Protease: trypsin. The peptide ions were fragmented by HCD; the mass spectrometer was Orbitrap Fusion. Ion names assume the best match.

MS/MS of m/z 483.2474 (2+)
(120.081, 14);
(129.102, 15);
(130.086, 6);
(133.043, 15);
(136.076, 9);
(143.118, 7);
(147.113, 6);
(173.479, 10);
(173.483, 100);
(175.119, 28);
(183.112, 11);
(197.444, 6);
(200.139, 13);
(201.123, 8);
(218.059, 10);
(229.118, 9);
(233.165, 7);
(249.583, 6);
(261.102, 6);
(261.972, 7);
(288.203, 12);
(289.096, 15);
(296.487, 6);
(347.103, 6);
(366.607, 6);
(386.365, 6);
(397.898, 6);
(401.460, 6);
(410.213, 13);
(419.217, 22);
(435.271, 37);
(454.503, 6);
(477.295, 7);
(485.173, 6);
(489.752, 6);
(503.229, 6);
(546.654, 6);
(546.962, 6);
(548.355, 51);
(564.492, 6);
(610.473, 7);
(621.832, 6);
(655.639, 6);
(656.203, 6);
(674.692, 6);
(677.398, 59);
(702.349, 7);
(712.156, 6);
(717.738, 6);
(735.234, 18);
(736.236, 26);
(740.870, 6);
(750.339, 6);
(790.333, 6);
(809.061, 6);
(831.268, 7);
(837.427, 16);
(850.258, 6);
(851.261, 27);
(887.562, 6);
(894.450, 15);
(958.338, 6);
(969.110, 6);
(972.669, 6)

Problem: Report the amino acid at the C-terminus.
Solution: Arginine [R].

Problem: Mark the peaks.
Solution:
imm F 120.081
imm C(cam) 133.043
y1 175.119
a3 261.102
y2 288.203
b3 289.096
internal-GC(cam)E 347.103
y6-H2O++ 410.213
y6++ 419.217
y3 435.271
y4 548.355
y5 677.398
y6 837.427
y7 894.450

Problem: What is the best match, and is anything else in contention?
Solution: AGC(cam)ELFLR (confidence 99%)

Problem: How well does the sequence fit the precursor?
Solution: The theoretical m/z is 483.2473, which gives an error of +0.2 ppm.

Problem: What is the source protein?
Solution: Translation initiation factor eIF2B subunit alpha (CHLRE_16g687518v5, A0A2K3CW67), residues 99 to 106.

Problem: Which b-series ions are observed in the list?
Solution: b3.

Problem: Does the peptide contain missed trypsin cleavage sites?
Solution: None.